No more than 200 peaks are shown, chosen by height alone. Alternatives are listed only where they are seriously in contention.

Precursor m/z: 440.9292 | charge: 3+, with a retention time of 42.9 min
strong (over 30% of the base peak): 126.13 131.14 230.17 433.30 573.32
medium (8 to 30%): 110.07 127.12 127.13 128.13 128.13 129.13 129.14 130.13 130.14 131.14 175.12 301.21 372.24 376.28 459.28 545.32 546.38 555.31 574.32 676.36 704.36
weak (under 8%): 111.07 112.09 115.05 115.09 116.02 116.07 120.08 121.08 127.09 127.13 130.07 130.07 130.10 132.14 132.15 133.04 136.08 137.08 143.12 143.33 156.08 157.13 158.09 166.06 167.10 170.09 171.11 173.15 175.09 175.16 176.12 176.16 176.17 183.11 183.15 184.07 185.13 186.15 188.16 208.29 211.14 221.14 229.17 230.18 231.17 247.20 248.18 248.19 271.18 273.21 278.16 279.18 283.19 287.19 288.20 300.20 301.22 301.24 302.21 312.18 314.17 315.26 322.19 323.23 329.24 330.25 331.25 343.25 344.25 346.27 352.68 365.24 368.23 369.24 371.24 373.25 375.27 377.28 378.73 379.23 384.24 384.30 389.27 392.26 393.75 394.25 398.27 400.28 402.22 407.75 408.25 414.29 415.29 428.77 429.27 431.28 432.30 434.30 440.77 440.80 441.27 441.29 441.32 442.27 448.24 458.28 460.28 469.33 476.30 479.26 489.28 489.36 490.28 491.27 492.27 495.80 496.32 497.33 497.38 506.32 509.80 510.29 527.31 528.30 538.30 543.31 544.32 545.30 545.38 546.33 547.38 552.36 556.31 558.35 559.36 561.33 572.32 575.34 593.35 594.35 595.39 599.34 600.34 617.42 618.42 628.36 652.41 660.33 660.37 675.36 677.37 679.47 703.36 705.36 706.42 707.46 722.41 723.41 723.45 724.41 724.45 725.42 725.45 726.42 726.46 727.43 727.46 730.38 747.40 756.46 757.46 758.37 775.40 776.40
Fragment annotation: tag reporter 126.13 | tag reporter 127.12 | tag reporter 127.13 | tag reporter 127.13 | tag reporter 128.13 | tag reporter 128.13 | tag reporter 129.13 | tag reporter 129.14 | tag reporter 130.13 | tag reporter 130.14 | tag reporter 131.14 | tag reporter 131.14 | tag reporter isotope 132.14 | tag reporter isotope 132.15 | LG-CO internal 143.12 | AL-CO internal 157.13 | LG internal 171.11 | AL internal 185.13 | intact tag 230.17 | intact tag isotope 231.17 | a1 273.21 | b1 301.21 | b1 isotope 302.21 | a2 344.25 | b2 372.24 | b2 isotope 373.25 | y1 376.28 | y1 isotope 377.28 | y2-H2O 415.29 | a3 431.28 | y2 433.30 | y2 isotope 434.30 | b3 459.28 | b3 isotope 460.28 | a4 545.32 | a4 isotope 546.33 | y3 546.38 | y3 isotope 547.38 | b4-H2O 555.31 | b4-H2O isotope 556.31 | b4 573.32 | b4 isotope 574.32 | y4 617.42 | y4 isotope 618.42 | a5 676.36 | a5 isotope 677.37 | b5 704.36 | b5 isotope 705.36 | a6 747.40 | b6-NH3 758.37 | b6 775.40 | b6 isotope 776.40
Proposed sequence: (+229.16)-AASNMALGK(+229.16)
Probability correct: 0.99
Alternatives: -
Modified residues: a TMT 6/10/11-plex tag on the N-terminus and a TMT 6/10/11-plex tag on K9
Elemental formula: C51[13C]8H103N13[15N]2O16S
Monoisotopic mass: 1319.7637 Da
Intensity explained: 76%
Backbone bonds with an ion: 8 of 8
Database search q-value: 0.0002
From protein: Serine/threonine-protein phosphatase 5 (PPP5C, P53041)
Residues: 103-111
Organism: Homo sapiens
Residues whose order the peaks leave open: none

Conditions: Origin (species): Homo sapiens. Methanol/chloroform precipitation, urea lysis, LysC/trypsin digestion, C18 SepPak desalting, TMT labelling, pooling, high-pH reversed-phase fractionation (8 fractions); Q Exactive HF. Sample conditions: run type: fraction series; material: cells; fraction: 6. Cleavage enzyme: trypsin. MS instrument: Q Exactive HF | fragmentation: HCD.